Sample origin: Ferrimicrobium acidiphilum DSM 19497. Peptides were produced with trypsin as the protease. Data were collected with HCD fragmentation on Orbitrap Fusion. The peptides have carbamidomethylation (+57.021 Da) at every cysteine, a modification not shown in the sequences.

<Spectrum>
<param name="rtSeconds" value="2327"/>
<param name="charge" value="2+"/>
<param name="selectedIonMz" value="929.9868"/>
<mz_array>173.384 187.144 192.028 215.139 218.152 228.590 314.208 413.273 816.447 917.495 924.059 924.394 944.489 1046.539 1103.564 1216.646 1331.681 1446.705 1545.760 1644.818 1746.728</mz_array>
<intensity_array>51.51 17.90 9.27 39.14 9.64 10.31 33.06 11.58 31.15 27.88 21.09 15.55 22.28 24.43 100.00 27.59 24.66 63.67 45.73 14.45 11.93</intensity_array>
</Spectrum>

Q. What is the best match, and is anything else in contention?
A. TIVVDDLGETGLEDAIAK (99%)

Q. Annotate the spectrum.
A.
218.152  y2 +AK
816.447  y8
917.495  y9 +T
1046.539  y10 +E
1103.564  y11 +G
1216.646  y12 +L
1331.681  y13 +D
1446.705  y14 +D
1545.760  y15 +V
1644.818  y16 +V
215.139  b2 +TI
314.208  b3 +V
413.273  b4 +V
187.144  a2

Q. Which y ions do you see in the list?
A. y2, y8, y9, y10, y11, y12, y13, y14, y15 and y16.

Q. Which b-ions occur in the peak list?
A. b2, b3 and b4.

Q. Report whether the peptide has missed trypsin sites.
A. No.